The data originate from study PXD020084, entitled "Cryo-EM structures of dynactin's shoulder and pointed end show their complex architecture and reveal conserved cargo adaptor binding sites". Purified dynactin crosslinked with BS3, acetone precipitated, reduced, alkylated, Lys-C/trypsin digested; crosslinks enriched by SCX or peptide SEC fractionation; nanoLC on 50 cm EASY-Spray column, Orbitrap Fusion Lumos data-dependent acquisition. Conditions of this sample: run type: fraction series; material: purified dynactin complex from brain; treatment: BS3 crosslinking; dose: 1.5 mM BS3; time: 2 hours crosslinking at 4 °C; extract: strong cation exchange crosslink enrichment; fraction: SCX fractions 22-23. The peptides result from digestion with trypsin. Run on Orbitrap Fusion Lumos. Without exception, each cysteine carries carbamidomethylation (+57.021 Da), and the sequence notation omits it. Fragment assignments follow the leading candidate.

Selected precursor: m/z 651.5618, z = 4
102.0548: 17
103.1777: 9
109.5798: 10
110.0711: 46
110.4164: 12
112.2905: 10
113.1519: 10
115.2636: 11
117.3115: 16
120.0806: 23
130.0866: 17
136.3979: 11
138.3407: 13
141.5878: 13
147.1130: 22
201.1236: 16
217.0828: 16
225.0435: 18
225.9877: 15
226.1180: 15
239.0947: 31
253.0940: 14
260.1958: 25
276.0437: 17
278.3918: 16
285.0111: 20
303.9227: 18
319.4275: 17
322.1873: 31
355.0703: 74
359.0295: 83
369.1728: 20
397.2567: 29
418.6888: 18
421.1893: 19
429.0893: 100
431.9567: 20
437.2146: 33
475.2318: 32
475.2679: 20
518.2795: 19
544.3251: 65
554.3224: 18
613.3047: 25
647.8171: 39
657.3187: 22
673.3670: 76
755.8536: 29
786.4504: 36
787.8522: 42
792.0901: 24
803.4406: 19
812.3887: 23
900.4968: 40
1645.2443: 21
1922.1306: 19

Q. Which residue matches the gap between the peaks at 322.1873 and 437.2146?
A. Between the peaks lies a gap of 115.0273, matching aspartate (D), for which the residue mass is 115.0269.

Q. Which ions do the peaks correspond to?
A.
  147.1130 y1
  260.1958 y2
  397.2567 y3
  544.3251 y4
  673.3670 y5
  786.4504 y6
  900.4968 y7
  322.1873 b3
  437.2146 b4
  812.3887 b7
  475.2318 b8^2
  613.3047 b10^2
  787.8522 b13^2
  130.0866 y1-NH3
  647.8171 b11-H2O^2
  253.0940 internal HD
  102.0548 immonium E
  110.0711 immonium H
  120.0806 immonium F

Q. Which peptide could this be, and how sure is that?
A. IAHDIFDHIYSM[+15.9949]DENLEFHIK 0.99

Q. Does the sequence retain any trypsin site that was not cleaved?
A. None.

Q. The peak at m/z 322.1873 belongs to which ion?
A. Ion: b3. m/z: 322.1873. Corresponds to the first 3 residues (IAH), charge 1+.

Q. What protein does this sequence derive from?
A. Kinesin heavy chain isoform 5C (KIF5C, O60282), residues 112 to 132.

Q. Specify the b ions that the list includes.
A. b3, b4, b7, b8, b10 and b13.